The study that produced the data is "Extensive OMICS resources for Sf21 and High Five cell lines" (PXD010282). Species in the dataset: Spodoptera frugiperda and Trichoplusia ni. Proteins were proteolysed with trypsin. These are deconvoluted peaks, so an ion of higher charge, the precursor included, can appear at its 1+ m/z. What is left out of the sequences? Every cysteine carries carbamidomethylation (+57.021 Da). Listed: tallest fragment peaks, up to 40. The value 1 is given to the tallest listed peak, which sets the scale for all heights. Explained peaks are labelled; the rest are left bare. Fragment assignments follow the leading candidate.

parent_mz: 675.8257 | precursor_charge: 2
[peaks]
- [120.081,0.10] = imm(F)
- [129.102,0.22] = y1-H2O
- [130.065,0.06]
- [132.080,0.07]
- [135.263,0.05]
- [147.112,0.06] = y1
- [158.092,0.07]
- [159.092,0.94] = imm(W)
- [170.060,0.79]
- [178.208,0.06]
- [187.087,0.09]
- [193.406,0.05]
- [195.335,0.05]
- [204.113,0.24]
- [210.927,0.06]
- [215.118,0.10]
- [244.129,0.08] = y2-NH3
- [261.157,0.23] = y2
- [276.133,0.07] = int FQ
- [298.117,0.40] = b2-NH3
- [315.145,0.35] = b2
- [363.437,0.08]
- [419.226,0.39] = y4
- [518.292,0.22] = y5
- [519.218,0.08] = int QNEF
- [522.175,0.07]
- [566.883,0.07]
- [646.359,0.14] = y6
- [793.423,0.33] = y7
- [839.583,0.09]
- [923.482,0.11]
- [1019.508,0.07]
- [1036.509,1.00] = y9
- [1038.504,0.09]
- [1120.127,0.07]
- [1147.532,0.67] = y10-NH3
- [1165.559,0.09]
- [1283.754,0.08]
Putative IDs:
- WQNEFQVSANK (confident)
Modified residues: none
Elemental formula: C60H87N17O19
Monoisotopic mass: 1349.6364 Da
Matched intensity: 68%
Backbone bonds with an ion: 7 of 10
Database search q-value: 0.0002
Precursor neutral mass: 1349.637 Da
Stretches of unproven order: W1-Q2, N3-E4, S8-A9